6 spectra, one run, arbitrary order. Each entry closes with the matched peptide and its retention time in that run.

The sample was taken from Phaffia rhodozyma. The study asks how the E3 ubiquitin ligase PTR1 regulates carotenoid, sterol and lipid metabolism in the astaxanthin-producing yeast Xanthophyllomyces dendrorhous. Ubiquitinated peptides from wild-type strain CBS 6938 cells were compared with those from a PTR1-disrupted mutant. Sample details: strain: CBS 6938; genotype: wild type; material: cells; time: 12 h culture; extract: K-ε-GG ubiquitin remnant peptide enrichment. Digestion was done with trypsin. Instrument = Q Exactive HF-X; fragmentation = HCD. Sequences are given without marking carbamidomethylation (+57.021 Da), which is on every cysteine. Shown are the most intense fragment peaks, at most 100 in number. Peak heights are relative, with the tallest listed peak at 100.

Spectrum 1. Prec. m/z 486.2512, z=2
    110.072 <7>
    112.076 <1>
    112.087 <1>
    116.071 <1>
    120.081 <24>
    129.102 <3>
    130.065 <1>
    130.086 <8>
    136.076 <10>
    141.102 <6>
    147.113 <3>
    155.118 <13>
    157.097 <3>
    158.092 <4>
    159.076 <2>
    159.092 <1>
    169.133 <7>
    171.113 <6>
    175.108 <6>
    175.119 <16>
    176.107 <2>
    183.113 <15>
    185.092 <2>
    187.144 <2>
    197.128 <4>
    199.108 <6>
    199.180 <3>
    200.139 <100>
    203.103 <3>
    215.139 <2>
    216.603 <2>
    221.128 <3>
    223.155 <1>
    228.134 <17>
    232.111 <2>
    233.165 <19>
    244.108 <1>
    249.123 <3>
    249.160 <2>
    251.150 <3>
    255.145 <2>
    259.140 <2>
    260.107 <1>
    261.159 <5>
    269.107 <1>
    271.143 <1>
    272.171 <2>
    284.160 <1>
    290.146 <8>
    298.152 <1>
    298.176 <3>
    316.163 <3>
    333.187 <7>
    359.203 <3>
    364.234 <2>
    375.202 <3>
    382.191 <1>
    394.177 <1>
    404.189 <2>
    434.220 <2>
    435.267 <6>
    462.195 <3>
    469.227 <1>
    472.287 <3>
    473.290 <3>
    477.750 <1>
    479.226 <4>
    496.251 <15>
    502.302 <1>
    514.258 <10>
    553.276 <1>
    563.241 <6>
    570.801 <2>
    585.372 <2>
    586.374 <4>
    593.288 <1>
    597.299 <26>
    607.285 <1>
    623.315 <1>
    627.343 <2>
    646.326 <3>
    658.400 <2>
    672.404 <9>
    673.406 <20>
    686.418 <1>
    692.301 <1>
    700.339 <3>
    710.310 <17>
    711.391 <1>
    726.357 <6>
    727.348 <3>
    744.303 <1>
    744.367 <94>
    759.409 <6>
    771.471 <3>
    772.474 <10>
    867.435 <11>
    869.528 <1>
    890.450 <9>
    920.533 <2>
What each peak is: 175.119 (y1 +R); 333.187 (y3 +GT); 496.251 (y4 +Y); 597.299 (y5 +T); 744.367 (y6 +F); 228.134 (b2 +NI); 375.202 (b3 +F); 158.092 (y1-NH3); 259.140 (y2-NH3); 316.163 (y3-NH3); 479.226 (y4-NH3); 290.146 (y5-H2O^2); 726.357 (y6-H2O); 200.139 (a2); 159.076 (GT internal); 221.128 (FT-CO internal); 233.165 (IF-CO internal); 249.123 (FT internal); 261.159 (IF internal); 112.087 (imm. R-NH3); 120.081 (imm. F); 136.076 (imm. Y)
Possible sequences:
1. NIFTYGTR (99%)
Probably mixed in: TPVSLLSPR [z=2] - 199.108 (b2); 272.171 (y2); 298.176 (b3); 359.203 (y3); 472.287 (y4); 585.372 (y5); 672.404 (y6); 771.471 (y7)
Elution time: 57.0 minutes

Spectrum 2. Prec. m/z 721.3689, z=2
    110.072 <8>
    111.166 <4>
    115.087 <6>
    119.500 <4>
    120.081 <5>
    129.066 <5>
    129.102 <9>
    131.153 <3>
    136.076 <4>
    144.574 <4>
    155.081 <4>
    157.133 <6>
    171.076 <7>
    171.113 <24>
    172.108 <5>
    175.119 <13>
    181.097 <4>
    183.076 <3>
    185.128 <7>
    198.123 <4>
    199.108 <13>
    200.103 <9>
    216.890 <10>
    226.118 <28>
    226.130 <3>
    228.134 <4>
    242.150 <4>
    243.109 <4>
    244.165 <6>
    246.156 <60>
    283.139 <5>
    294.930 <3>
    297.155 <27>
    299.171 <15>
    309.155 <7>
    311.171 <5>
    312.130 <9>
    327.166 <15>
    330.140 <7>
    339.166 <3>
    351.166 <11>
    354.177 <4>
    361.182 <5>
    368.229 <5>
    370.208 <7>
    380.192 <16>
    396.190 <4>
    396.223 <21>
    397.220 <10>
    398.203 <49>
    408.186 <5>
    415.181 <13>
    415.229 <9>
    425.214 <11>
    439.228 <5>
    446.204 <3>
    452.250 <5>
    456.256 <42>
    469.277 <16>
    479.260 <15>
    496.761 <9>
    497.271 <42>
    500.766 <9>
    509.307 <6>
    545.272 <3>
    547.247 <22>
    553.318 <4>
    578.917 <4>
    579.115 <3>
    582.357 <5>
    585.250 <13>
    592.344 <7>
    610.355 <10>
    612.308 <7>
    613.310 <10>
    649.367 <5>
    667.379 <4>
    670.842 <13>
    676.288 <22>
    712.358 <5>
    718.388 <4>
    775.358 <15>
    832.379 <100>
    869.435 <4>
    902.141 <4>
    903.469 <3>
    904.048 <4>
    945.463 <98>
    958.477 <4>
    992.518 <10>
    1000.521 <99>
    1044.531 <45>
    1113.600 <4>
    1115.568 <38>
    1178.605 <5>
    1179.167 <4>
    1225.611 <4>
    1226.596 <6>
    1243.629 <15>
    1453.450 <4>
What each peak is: 175.119 (y1 +R); 246.156 (y2 +A); 361.182 (y3 +D); 547.247 (y5 +GE); 676.288 (y6 +E); 775.358 (y7 +V); 832.379 (y8 +G); 945.463 (y9 +L); 1044.531 (y10 +V); 1115.568 (y11 +A); 1243.629 (y12 +Q); 670.842 (y13^2 +P); 199.108 (b2 +TP); 327.166 (b3 +Q); 398.203 (b4 +A); 497.271 (b5 +V); 610.355 (b6 +L); 667.379 (b7 +G); 1225.611 (y12-H2O); 1226.596 (y12-NH3); 613.310 (y12-H2O^2); 181.097 (b2-H2O); 309.155 (b3-H2O); 380.192 (b4-H2O); 479.260 (b5-H2O); 592.344 (b6-H2O); 649.367 (b7-H2O); 171.113 (a2); 299.171 (a3); 370.208 (a4); 469.277 (a5); 582.357 (a6); 712.358 (precursor-H2O^2); 172.108 (QA-CO internal); 198.123 (PQ-CO internal); 200.103 (QA internal); 226.118 (PQ internal); 297.155 (PQA internal); 396.223 (PQAV internal); 415.181 (VEGE internal); 509.307 (PQAVL internal)
Possible sequences:
1. TPQAVLGVEGEDAR (99%)
Elution time: 51.6 minutes

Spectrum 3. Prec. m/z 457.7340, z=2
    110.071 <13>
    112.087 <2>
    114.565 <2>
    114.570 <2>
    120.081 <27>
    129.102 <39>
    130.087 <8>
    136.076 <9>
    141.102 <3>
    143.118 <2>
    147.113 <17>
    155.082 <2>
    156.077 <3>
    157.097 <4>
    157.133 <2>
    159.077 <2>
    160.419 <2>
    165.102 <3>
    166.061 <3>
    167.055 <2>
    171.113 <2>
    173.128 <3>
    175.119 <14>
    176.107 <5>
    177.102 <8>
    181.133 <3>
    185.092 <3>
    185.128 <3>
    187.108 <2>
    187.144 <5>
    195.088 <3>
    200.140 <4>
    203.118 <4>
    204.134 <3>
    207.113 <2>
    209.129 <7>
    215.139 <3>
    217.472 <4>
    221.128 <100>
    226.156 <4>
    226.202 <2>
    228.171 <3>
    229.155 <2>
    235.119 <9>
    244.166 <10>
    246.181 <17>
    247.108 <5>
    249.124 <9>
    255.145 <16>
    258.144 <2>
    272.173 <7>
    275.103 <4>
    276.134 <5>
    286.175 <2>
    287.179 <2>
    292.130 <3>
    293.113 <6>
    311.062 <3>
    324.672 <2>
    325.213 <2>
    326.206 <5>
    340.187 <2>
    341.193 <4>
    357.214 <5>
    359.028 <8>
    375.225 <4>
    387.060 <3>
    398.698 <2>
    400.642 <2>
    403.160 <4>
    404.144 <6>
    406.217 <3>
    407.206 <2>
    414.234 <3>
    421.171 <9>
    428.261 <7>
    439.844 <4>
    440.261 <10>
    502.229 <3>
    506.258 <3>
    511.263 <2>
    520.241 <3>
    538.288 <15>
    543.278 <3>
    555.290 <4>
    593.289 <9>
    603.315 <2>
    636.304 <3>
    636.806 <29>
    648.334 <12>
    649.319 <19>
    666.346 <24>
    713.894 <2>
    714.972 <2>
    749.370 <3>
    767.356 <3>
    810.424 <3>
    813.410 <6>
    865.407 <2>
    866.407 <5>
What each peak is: 147.113 (y1 +K); 246.181 (y2 +V); 375.225 (y3 +E); 538.288 (y4 +Y); 666.346 (y5 +Q); 813.410 (y6 +F); 249.124 (b2 +TF); 129.102 (y1-H2O); 130.087 (y1-NH3); 228.171 (y2-H2O); 229.155 (y2-NH3); 357.214 (y3-H2O); 648.334 (y5-H2O); 649.319 (y5-NH3); 324.672 (y5-H2O^2); 398.698 (y6-NH3^2); 221.128 (a2); 275.103 (YE-H2O internal); 276.134 (FQ internal); 292.130 (QY internal); 293.113 (YE internal); 403.160 (QYE-H2O internal); 421.171 (QYE internal); 520.241 (QYEV internal); 120.081 (imm. F); 136.076 (imm. Y)
Possible sequences:
1. TFQYEVK (99%)
Elution time: 39.0 minutes

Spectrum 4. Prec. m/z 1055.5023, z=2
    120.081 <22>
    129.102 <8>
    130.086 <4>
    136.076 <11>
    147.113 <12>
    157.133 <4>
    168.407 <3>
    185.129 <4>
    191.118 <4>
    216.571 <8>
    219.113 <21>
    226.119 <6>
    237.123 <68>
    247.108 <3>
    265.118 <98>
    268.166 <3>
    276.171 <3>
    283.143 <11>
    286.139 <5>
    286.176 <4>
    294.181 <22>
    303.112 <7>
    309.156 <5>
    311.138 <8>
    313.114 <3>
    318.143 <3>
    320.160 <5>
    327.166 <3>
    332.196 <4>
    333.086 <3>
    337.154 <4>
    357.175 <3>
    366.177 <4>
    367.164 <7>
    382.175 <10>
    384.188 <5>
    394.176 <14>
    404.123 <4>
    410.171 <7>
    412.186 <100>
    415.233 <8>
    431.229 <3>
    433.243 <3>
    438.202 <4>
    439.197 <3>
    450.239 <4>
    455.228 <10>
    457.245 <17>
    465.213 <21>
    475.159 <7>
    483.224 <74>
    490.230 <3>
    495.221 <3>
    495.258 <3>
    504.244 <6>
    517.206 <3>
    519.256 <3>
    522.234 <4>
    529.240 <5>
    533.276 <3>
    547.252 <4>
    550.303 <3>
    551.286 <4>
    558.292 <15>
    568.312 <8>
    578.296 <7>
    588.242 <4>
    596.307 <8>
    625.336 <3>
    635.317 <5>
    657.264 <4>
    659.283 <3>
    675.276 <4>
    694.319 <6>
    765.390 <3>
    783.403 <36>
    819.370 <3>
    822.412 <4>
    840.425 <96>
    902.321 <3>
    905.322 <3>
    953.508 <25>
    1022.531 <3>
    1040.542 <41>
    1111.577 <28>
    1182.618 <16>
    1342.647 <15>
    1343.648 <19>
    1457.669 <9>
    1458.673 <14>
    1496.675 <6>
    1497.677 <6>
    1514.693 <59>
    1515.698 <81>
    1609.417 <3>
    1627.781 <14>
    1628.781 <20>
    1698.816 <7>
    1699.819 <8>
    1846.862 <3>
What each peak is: 147.113 (y1 +K); 294.181 (y2 +F); 457.245 (y3 +Y); 558.292 (y4 +T); 783.403 (y6 +PQ); 840.425 (y7 +G); 953.508 (y8 +L); 1040.542 (y9 +S); 1111.577 (y10 +A); 1182.618 (y11 +A); 1342.647 (y12 +C); 1457.669 (y13 +D); 1514.693 (y14 +G); 1627.781 (y15 +I); 1698.816 (y16 +A); 265.118 (b2 +TY); 412.186 (b3 +F); 483.224 (b4 +A); 596.307 (b5 +I); 129.102 (y1-H2O); 130.086 (y1-NH3); 276.171 (y2-H2O); 765.390 (y6-H2O); 822.412 (y7-H2O); 1022.531 (y9-H2O); 1496.675 (y14-H2O); 1497.677 (y14-NH3); 247.108 (b2-H2O); 394.176 (b3-H2O); 465.213 (b4-H2O); 578.296 (b5-H2O); 635.317 (b6-H2O); 237.123 (a2); 384.188 (a3); 455.228 (a4); 568.312 (a5); 157.133 (AI-CO internal); 185.129 (AI internal); 191.118 (FA-CO internal); 219.113 (FA internal); 226.119 (PQ internal); 268.166 (LGP internal); 283.143 (YF-CO internal); 286.139 (IGD internal); 303.112 (CAA internal); 309.156 (PQT-H2O internal); 311.138 (YF internal); 327.166 (PQT internal); 332.196 (FAI internal); 333.086 (GDC internal); 357.175 (AIGD internal); 382.175 (YFA internal); 404.123 (GDCA internal); 490.230 (PQTY internal); 495.258 (YFAI internal); 120.081 (imm. F); 136.076 (imm. Y); 1343.648 (y12 iso1); 1458.673 (y13 iso1); 1515.698 (y14 iso1); 1628.781 (y15 iso1); 1699.819 (y16 iso1)
Possible sequences:
1. TYFAIGDCAASLGPQTYFK (99%)
Elution time: 86.8 minutes

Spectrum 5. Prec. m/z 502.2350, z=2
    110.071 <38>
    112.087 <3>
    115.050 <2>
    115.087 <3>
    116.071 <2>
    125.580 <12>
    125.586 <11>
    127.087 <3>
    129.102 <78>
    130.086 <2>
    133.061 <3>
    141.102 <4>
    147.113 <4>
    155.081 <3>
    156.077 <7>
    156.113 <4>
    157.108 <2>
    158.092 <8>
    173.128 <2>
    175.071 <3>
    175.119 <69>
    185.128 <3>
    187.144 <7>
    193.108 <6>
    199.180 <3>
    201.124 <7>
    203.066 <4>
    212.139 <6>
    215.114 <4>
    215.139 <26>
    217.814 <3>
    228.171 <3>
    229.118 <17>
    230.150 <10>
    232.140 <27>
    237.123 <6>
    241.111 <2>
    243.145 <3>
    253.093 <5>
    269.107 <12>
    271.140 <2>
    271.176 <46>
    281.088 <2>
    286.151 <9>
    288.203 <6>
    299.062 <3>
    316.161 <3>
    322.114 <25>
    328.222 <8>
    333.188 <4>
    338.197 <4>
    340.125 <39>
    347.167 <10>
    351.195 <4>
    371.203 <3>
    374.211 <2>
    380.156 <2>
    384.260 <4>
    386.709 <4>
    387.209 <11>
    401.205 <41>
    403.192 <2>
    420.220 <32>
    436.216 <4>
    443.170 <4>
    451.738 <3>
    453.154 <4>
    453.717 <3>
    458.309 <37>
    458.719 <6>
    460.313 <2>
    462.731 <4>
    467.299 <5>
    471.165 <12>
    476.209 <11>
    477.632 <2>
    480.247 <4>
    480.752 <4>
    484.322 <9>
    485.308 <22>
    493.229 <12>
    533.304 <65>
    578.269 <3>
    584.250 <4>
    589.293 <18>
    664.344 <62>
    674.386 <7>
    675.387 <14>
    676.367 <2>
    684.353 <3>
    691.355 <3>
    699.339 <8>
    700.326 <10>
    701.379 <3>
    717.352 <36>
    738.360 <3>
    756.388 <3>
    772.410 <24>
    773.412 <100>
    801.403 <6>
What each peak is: 175.119 (y1 +R); 232.140 (y2 +G); 333.188 (y3 +T); 420.220 (y4 +S); 533.304 (y5 +I); 664.344 (y6 +M); 801.403 (y7 +H); 401.205 (y7^2); 458.719 (y8^2 +D); 203.066 (b2 +SD); 340.125 (b3 +H); 471.165 (b4 +M); 584.250 (b5 +I); 157.108 (y1-H2O); 158.092 (y1-NH3); 215.114 (y2-NH3); 316.161 (y3-NH3); 403.192 (y4-NH3); 322.114 (b3-H2O); 453.154 (b4-H2O); 175.071 (a2); 443.170 (a4); 493.229 (precursor-H2O^2); 110.071 (imm. H); 112.087 (imm. R-NH3)
Possible sequences:
1. SDHMISTGR (99%)
Elution time: 13.5 minutes

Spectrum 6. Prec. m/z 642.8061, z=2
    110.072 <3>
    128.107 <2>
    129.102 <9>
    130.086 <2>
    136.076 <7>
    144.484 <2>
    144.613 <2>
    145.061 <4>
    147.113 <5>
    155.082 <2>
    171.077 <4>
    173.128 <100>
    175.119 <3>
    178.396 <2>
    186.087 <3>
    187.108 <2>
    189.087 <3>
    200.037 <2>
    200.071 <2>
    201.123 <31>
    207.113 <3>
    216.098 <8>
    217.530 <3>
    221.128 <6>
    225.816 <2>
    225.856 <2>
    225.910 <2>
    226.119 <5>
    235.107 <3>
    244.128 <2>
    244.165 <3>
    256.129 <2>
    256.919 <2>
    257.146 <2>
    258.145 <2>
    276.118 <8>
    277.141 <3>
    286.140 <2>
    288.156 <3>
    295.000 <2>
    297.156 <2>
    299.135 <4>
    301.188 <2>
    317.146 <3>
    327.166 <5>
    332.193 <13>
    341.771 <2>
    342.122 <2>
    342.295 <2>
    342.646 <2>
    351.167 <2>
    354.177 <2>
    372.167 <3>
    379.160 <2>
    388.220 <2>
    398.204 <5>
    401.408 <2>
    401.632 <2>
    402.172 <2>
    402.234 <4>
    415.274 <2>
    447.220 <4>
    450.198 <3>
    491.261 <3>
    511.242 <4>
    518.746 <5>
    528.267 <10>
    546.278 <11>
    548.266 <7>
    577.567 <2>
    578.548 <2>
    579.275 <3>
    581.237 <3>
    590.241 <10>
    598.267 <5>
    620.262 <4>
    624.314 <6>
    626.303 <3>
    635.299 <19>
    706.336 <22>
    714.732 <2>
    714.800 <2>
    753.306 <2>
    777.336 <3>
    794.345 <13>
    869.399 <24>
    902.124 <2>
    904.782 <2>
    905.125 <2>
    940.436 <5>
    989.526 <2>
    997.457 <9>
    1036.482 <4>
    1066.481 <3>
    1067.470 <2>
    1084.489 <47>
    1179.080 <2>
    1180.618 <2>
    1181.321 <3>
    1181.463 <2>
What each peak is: 147.113 (y1 +K); 332.193 (y3 +GQ); 447.220 (y4 +D); 548.266 (y5 +T); 635.299 (y6 +S); 706.336 (y7 +A); 869.399 (y8 +Y); 940.436 (y9 +A); 997.457 (y10 +G); 1084.489 (y11 +S); 201.123 (b2 +TV); 288.156 (b3 +S); 579.275 (b6 +GAY); 129.102 (y1-H2O); 130.086 (y1-NH3); 258.145 (y2-NH3); 1066.481 (y11-H2O); 1067.470 (y11-NH3); 327.166 (b4-H2O); 398.204 (b5-H2O); 173.128 (a2); 145.061 (SG internal); 171.077 (ST-H2O internal); 186.087 (GQ internal); 187.108 (VS internal); 189.087 (ST internal); 207.113 (AY-CO internal); 216.098 (SGA internal); 226.119 (VSG-H2O internal); 235.107 (AY internal); 244.128 (VSG internal); 379.160 (SGAY internal); 136.076 (imm. Y)
Possible sequences:
1. TVSGAYASTDGQK (99%)
Elution time: 17.6 minutes